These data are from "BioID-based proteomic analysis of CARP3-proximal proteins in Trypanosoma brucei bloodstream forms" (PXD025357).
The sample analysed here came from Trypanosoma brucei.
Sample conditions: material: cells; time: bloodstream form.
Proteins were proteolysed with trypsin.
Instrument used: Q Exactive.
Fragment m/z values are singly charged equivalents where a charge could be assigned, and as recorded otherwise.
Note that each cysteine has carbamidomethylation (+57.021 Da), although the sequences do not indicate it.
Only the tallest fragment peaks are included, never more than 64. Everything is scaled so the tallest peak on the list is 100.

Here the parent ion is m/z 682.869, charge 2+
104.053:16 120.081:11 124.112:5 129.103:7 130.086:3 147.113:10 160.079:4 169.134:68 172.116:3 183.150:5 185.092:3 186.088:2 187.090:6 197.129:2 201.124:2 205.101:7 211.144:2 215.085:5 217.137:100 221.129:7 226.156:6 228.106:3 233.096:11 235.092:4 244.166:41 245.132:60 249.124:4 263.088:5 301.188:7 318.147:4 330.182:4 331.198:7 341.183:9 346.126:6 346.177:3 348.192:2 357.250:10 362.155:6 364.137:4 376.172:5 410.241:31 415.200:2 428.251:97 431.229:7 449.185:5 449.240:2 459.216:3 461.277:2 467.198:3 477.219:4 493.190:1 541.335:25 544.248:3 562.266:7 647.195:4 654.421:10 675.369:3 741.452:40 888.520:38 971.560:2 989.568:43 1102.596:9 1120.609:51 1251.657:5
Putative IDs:
1. IMMTFSIIPSPK | confident, 99%
Modified residues: none
Molecular formula: C63H105N13O16S2
Monoisotopic mass: 1363.7244 Da
Intensity explained: 81%
Protein match: Tubulin beta chain (TB927.1.2330, Q4GYY6)
Position in protein: 163-174
Residues the ladder does not order: none
Matched peaks:
- 217.137: a2
- 428.251: y4
- 245.132: b2
- 1120.609: y10
- 989.568: y9
- 244.166: y2
- 741.452: y7
- 888.520: y8
- 410.241: y4-H2O
- 541.335: y5
- 104.053: immonium M
- 233.096: internal MT
- 120.081: immonium F
- 654.421: y6
- 147.113: y1
- 1102.596: y10-H2O
- 331.198: y3
- 129.103: y1-H2O
- 221.129: internal TF-CO
- 205.101: internal MT-CO
- 346.126: internal MMT-H2O
- 226.156: y2-H2O
- 1251.657: y11
- 263.088: internal MM
- 215.085: internal MT-H2O
- 183.150: internal IP-CO
- 376.172: b3
- 364.137: internal MMT
- 235.092: internal MM-CO
- 477.219: b4
- 330.182: internal FSI-H2O
- 249.124: internal TF
- 130.086: y1-NH3
- 185.092: internal PS
- 467.198: internal MTFS
- 348.192: internal FSI
- 971.560: y9-H2O
- 201.124: internal SI
- 211.144: internal IP
- 449.240: internal TFSI
- 461.277: internal FSII